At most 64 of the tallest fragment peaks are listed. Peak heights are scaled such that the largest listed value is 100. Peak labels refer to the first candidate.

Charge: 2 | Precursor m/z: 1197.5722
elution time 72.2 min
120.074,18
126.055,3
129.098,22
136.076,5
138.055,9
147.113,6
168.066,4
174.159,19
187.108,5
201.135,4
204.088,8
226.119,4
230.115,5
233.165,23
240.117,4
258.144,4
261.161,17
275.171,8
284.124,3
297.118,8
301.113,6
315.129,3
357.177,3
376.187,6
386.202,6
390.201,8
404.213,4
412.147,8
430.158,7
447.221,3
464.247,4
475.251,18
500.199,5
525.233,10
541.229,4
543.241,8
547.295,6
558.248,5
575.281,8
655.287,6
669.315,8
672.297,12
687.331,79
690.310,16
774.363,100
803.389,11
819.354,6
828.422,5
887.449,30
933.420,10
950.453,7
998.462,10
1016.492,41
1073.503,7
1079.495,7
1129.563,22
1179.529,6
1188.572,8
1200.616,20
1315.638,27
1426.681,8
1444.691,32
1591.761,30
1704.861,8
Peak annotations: 147.113 = y(1)+; 233.165 = a(2)+; 258.144 = y(2)-NH3+; 261.161 = b(2)+; 275.171 = y(2)+; 284.124 = int PDA; 297.118 = int EGQ-H2O; 301.113 = int GQD; 315.129 = int EGQ; 357.177 = int QDL; 376.187 = int DLF; 386.202 = y(3)-H2O+; 390.201 = b(3)+; 404.213 = y(3)+; 430.158 = int EGQD; 447.221 = b(4)+; 475.251 = y(4)+; 541.229 = int PDAEQ; 558.248 = b(5)-NH3+; 575.281 = b(5)+; 669.315 = y(6)-H2O+; 672.297 = b(6)-H2O+; 687.331 = y(6)+; 690.310 = b(6)+; 774.363 = y(7)+; 803.389 = b(7)+; 887.449 = y(8)+; 933.420 = b(8)-NH3+; 950.453 = b(8)+; 998.462 = y(9)-H2O+; 1016.492 = y(9)+; 1079.495 = b(9)+; 1129.563 = y(10)+; 1188.572 = p-H2O++; 1200.616 = y(11)+; 1315.638 = y(12)+; 1426.681 = y(13)-H2O+; 1444.691 = y(13)+; 1591.761 = y(14)+
Proposed sequence: FLEGQDLFEDALEISPDAEQK
Reliability: confident
Chemical formula: C106H160N24O39
Calculated monoisotopic mass: 2393.1275 Da
Error: +1.0 ppm
Intensity explained: 77%
Bonds covered: 18 of 20
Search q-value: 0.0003
Measured neutral mass: 2393.130 Da
Stretches of unproven order: F1-L2, P16-D17

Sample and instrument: Digestion of the proteins employed trypsin.